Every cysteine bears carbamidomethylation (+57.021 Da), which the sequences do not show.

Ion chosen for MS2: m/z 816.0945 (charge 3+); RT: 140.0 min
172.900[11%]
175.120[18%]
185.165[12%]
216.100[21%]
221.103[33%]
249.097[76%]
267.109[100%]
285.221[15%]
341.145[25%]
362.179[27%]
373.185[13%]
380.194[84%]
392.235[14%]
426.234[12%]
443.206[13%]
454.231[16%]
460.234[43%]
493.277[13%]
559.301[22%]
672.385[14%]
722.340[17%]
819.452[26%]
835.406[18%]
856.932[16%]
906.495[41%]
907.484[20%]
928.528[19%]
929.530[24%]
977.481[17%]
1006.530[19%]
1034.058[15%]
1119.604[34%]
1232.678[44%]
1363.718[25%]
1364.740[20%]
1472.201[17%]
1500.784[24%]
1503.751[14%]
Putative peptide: EHILPDQIHMLNVSFLVPGMR (near certain)
Chemical formula: C110H176N30O29S2
Mass error: -1.8 ppm
Bond coverage: 13 of 20
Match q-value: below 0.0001
Protein: Carbohydrate kinase, PfkB family (Rmet_3069, Q1LIT5)
Residues the ladder does not order: E1-H2, P5-I8, N12-V13, P18-M20
Explained peaks:
172.900[11%] ?
175.120[18%] y1
185.165[12%] ?
216.100[21%] ?
221.103[33%] ?
249.097[76%] b2-18
267.109[100%] b2
285.221[15%] ?
341.145[25%] int(PDQ)
362.179[27%] b3-18
373.185[13%] ?
380.194[84%] b3
392.235[14%] ?
426.234[12%] ?
443.206[13%] y4-17
454.231[16%] int(LPDQ)
460.234[43%] y4
493.277[13%] b4
559.301[22%] y5
672.385[14%] y6
722.340[17%] ?
819.452[26%] y7
835.406[18%] ?
856.932[16%] ?
906.495[41%] y8
907.484[20%] ?
928.528[19%] ?
929.530[24%] ?
977.481[17%] ?
1006.530[19%] ?
1034.058[15%] y18(2+)
1119.604[34%] y10
1232.678[44%] y11
1363.718[25%] y12
1364.740[20%] ?
1472.201[17%] ?
1500.784[24%] y13
1503.751[14%] ?

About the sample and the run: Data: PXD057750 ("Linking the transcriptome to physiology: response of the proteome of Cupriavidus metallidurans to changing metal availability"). The material is from Cupriavidus metallidurans CH34. The sample: medium: Tris-buffered mineral salt medium with sodium gluconate. Protease used: trypsin. The mass spectrometer used was Orbitrap Exploris 480, with HCD as the fragmentation method.